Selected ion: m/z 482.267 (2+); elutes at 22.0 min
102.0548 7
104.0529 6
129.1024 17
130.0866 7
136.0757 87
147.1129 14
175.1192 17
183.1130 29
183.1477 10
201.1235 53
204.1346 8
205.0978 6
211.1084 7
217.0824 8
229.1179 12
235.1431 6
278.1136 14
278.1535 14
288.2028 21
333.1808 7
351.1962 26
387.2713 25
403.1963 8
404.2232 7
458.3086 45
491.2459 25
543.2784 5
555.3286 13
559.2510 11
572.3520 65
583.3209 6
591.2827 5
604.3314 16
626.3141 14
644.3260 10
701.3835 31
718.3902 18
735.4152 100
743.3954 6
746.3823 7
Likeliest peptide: EVYNAVLR - confident
Modifications: none
Share of listed intensity explained: 62%
Source protein: Xaa-Pro aminopeptidase (Celly_1399, F0RHW2)
Location: 291-298
Taxon: Cellulophaga lytica
Precursor neutral mass: 962.519 Da
Order taken from the database: E1-V2
Annotation:
y1 +R: 175.1192
y2 +L: 288.2028
y3 +V: 387.2713
y4 +A: 458.3086
y5 +N: 572.3520
y6 +Y: 735.4152
b2 +EV: 229.1179
y5-17: 555.3286
y6-17: 718.3902
b2-18: 211.1084
b5-18: 559.2510
a1: 102.0548
a2: 201.1235
int YN: 278.1136
imm. Y: 136.0757
Likely also present: DGKEITVPLSAEGK, charge 3, m/z 481.93; its peaks: y1 147.1129, y2 204.1346, y5 491.2459, b5 543.2784, y6 604.3314, b6 644.3260, y7 701.3835, b7 743.3954

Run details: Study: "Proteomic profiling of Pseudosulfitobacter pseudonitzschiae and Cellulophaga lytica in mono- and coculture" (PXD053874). Species listed for the study: Cellulophaga lytica and Pseudosulfitobacter pseudonitzschiae. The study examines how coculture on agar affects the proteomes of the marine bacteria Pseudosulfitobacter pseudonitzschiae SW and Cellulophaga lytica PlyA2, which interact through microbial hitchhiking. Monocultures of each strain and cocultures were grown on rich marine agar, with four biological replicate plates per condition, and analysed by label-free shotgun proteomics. Sample details: material: cells from agar colonies; medium: RMAR agar (1.2% agar). Proteins were cut into peptides with trypsin. Instrument = Orbitrap Exploris 480; fragmentation = HCD.